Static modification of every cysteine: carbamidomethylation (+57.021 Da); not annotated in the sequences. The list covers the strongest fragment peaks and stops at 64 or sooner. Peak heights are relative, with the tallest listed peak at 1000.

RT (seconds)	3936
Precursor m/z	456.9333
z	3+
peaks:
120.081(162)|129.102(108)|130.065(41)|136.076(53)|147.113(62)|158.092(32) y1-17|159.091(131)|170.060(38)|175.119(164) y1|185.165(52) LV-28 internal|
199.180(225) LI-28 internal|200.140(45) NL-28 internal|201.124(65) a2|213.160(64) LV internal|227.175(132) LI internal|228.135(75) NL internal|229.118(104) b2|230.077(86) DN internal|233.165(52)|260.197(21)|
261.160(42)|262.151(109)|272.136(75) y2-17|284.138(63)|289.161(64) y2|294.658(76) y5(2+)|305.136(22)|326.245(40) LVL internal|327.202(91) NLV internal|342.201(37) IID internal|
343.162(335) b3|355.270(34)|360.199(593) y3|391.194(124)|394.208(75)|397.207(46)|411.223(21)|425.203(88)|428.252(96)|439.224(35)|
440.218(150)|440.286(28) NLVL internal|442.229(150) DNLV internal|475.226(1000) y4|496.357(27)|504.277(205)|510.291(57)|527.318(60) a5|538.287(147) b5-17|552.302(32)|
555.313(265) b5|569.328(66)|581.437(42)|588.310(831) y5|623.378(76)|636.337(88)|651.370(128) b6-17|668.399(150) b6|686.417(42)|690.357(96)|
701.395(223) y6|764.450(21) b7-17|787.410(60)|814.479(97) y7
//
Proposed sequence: LDNLVLIIDANR
Conf.: 0.95
Alternatives: -
Modifications: none
Formula: C60H105N17O19
Calculated monoisotopic mass: 1367.7773 Da
Explained intensity: 70%
Bonds covered: 9 of 11
Protein: transketolase (PSYICH_LOCUS14143, A0A9P0DD90)
Residues: 171-182
Order not fixed by the main ion series: L1-D2, L4-V5

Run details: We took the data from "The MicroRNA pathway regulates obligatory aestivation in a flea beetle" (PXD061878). Material from Psylliodes chrysocephalus was analysed. The study asks whether the microRNA pathway regulates obligatory summer dormancy (aestivation) in the cabbage stem flea beetle. Female adults fed dsRNA against Dicer-1 and Drosha, or control dsRNA against GFP, were sampled before aestivation (5 days) and during aestivation (15 days), with controls also at 30 days. Whole-body proteomes were compared by label-free quantification. Recorded for this sample: material: whole body, adult females (pool of 4). Proteolysis: trypsin. Setup: Q Exactive, HCD.